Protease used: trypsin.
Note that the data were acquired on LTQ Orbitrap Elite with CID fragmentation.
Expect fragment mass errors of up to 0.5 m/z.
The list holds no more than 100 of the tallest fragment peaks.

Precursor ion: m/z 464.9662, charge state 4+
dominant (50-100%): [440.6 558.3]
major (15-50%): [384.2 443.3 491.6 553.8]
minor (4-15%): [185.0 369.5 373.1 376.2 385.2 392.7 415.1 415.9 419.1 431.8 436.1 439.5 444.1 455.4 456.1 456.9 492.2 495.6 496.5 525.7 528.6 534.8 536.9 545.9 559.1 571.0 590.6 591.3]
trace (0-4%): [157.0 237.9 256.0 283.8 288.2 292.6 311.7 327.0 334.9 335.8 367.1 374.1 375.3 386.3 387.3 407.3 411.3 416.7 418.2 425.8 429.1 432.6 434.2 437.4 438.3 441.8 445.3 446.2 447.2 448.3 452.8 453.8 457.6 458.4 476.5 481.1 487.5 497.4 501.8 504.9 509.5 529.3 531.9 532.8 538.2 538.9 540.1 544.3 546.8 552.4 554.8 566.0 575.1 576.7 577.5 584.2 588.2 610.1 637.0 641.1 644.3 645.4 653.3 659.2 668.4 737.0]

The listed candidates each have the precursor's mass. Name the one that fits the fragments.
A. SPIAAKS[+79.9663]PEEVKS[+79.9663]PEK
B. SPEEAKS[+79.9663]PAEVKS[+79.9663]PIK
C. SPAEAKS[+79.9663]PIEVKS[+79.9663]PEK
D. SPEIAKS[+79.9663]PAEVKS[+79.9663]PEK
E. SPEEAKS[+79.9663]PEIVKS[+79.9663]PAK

C, peptide SPAEAKS[+79.9663]PIEVKS[+79.9663]PEK. b and y ions that find a matching peak: 22 for A, 14 for B, 28 for C, 20 for D and 12 for E.

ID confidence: 0.98
What each peak is: y3 373.1, y6++ 384.2, y9++ 553.8, y12+++ 491.6, y14+++ 558.3, y15+++ 590.6, b2 185.0, b6 584.2, b10++ 545.9, y13-H2O+++ 528.6, y14-H3PO4+++ 525.7, parent-H3PO4++++ 440.6, y3 iso1 374.1